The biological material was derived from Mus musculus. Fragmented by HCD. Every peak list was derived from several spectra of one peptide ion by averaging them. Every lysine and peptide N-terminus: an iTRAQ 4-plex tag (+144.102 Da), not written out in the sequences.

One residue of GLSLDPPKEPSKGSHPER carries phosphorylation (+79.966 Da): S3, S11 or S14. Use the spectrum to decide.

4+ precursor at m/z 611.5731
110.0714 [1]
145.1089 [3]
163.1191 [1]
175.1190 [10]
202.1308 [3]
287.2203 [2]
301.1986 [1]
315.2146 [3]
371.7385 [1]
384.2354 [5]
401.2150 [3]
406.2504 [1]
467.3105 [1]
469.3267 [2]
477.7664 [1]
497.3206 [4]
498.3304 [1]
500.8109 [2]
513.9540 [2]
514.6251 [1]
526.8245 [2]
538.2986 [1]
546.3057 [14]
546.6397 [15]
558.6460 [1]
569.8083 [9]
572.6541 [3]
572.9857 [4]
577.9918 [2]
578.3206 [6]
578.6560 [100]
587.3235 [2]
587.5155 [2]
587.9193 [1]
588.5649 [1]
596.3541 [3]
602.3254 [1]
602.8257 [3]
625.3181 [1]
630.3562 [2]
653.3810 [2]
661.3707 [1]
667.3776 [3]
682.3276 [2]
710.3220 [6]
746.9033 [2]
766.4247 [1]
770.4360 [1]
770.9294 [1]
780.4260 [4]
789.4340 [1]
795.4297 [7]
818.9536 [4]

Looking at y_12(3+) at 546.3057, y_9(2+) at 569.8083 and y_13(3+) at 578.6560, the match is with S3, not with S11. Checked against y_12(3+) at 546.3057, y_9(2+) at 569.8083 and y_13(3+) at 578.6560: S3 fits, no fit for S14. The site is S3: GLS(+79.97)LDPPKEPSKGSHPER.

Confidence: near certain, 99%
Matched peaks: 175.1190 y_1, 401.2150 y_3, 682.3276 y_6, 477.7664 y_7(2+), 569.8083 y_9(2+), 513.9540 y_11(3+), 818.9536 y_12(2+), 546.3057 y_12(3+), 578.6560 y_13(3+), 202.1308 b_1, 315.2146 b_2, 710.3220 b_5, 384.2354 b_3-H3PO4, 497.3206 b_4-H3PO4, 287.2203 a_2, 467.3105 internal-PPK, 596.3541 internal-PPKE, 110.0714 Imm-H, 145.1089 whole tag, 498.3304 b_4-H3PO4 M+1, 546.6397 y_12(3+) M+1